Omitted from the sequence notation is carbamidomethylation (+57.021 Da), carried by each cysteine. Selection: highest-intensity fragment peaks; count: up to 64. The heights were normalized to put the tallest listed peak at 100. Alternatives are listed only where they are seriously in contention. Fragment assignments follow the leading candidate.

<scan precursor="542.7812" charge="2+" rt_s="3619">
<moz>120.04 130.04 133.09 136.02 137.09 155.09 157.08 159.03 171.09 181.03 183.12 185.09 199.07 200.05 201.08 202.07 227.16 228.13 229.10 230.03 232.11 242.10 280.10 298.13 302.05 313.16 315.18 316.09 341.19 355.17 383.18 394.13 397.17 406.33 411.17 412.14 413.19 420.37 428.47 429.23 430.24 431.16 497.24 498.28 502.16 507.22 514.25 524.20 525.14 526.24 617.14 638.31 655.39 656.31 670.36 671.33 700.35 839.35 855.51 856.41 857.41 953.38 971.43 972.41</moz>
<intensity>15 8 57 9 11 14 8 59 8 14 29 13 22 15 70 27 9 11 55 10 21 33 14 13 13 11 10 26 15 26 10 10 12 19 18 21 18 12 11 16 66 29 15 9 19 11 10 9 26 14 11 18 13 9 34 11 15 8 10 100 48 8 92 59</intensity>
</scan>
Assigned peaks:
ion	m/z
y1 +K(+8.01)	155.09
y2 +S	242.10
y3 +L	355.17
y5 +EW	670.36
y6 +W	856.41
y7 +D	971.43
b2 +ID	229.10
y1-H2O	137.09
y6-NH3	839.35
y7-H2O	953.38
b3-H2O	397.17
a2	201.08
immonium W	159.03
y5+i	671.33
y6+i	857.41
y7+i	972.41
Proposed peptides:
1. IDWEWLSK(+8.01) (confident, 99%)
Chemical formula: C46[13C]6H73N9[15N]2O14 | Precursor error: -0.2 ppm | Matched intensity: 45% | Cleavages seen: 6 of 7 | Residues whose order the peaks leave open: E4-W5

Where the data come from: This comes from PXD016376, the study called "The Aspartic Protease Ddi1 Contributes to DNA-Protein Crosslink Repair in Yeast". This one is from Saccharomyces cerevisiae. Protease: trypsin. Fragmentation: HCD; instrument: Orbitrap Fusion. MS2 resolution: low (0.5 m/z tolerance).